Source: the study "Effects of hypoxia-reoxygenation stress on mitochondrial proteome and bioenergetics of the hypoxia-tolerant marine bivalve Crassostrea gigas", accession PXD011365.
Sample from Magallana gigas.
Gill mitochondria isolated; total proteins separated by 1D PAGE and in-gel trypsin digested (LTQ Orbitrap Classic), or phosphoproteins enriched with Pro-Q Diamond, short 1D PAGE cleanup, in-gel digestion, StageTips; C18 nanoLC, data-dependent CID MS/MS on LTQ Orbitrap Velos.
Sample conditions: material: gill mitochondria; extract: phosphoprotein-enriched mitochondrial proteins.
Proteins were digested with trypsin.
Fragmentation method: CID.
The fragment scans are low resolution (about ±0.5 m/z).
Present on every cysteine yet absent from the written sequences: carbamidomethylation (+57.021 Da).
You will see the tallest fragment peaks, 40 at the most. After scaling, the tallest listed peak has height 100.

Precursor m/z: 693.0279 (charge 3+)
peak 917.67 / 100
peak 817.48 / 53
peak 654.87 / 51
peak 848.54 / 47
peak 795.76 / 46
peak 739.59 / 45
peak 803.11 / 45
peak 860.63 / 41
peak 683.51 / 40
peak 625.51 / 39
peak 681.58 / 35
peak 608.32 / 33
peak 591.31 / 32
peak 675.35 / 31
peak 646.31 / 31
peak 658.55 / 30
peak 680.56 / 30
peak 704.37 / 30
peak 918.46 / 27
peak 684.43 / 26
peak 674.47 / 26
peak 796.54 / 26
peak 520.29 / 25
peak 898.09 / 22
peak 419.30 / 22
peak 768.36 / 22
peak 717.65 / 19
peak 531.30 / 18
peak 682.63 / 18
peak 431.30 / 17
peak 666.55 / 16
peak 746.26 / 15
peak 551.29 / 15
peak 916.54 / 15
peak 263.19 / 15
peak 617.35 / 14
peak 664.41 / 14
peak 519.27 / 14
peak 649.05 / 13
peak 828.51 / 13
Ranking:
* DKNEILDVVNYKDGWLR (prob. 99%)
Modifications: none; Calculated monoisotopic mass: 2076.0640 Da; Precursor mass error: -1.0 ppm; Cleavages seen: 8 of 16; Residues whose order the peaks leave open: L6-D7, V8-K12, G14-R17
Identified fragments: y15++ 917.67, y16+++ 654.87, y13++ 795.76, y12++ 739.59, y14++ 860.63, y10++ 625.51, y5 646.31, y4 531.30, b7 828.51